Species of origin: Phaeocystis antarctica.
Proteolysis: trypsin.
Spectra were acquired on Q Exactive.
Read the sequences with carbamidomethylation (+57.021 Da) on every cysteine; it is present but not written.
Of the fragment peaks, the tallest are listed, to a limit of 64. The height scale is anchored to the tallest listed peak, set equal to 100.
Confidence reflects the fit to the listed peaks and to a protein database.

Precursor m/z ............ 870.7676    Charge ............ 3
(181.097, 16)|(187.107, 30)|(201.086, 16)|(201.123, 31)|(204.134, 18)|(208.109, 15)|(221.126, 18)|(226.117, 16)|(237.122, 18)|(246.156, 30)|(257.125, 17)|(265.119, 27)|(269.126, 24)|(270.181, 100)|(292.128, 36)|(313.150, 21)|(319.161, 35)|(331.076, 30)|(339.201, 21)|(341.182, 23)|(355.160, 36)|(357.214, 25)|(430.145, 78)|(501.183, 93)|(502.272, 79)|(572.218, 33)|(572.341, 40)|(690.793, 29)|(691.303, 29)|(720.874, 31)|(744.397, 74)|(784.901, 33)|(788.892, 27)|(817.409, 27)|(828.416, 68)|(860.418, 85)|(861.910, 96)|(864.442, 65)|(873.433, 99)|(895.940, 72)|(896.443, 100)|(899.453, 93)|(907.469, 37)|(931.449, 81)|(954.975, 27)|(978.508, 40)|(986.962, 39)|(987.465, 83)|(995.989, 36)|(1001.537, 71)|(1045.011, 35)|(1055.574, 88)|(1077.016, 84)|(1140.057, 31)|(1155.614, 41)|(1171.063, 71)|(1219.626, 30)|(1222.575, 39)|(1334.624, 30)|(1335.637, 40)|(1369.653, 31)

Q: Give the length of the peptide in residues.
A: Peptide length = 25 residues.

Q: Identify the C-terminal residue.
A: R (arginine).

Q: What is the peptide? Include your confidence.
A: AVVSTYQAASGAGLDAM[+15.9949]KELEQQAR
Chance of being right: 99%

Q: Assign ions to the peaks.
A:
mz,ion
246.156,y2
270.181,b3
339.201,b4-H2O
357.214,b4
502.272,y4
744.397,y6
828.416,y16-CH4SO++
860.418,y16++
873.433,y7
895.940,y17++
896.443,y17++ isotope
899.453,y18-CH4SO++
931.449,y18++
986.962,y19-NH3++
987.465,y19-NH3++ isotope
1001.537,y8
1045.011,y20-CH4SO++
1077.016,y20++
1155.614,y10-CH4SO
1171.063,y22++
1219.626,y10
1334.624,y11
1335.637,y11 isotope

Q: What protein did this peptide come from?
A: Semialdehyde dehydrogenase NAD-binding domain-containing protein (PANT1444_LOCUS19411, A0A7S0I1P1), residues 154 to 178.